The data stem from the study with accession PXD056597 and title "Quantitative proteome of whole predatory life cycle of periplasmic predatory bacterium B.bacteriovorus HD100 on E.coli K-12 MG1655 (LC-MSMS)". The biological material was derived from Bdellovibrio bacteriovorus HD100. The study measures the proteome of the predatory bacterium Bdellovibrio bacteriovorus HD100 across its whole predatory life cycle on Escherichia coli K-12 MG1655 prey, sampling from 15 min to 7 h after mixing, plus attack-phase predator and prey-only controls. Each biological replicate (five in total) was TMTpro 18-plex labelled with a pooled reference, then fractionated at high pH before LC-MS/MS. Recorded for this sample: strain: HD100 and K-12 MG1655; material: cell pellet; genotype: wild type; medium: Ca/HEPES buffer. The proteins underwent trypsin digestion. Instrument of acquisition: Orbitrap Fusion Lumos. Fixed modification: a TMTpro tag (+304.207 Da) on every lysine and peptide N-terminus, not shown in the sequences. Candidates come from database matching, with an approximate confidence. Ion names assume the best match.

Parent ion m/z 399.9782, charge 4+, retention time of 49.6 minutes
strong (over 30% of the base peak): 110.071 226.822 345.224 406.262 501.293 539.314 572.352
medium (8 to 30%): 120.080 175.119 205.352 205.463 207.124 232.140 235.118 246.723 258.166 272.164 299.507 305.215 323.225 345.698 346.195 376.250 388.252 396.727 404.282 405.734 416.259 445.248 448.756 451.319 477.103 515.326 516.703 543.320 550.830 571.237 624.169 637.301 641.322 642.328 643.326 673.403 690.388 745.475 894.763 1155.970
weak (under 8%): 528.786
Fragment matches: 175.119 y1, 232.140 y2, 345.224 y3, 515.326 y5, 258.166 y5²⁺, 572.352 y6, 673.403 y7, 405.734 y8²⁺, 406.262 b1, 543.320 b2, 272.164 b2²⁺, 690.388 b3, 345.698 b3²⁺, 396.727 y8-H2O²⁺, 207.124 int PH-CO, 235.118 int PH, 110.071 imm H, 120.080 imm F, 305.215 cleaved tag
Best candidate: THFPHTGGLLGR [99%]
Chemical formula: C66[13C]7H114N20[15N]2O18; Theoretical neutral mass: 1595.8857 Da; Precursor error: -1.3 ppm; Backbone bonds with an ion: 10 of 11; Source protein: ABC-type dipeptide transport system, ATPase component (dppD, Q6MNM5); Protein positions: 312-323; Measured neutral mass: 1595.884 Da; Order taken from the database: G8-L9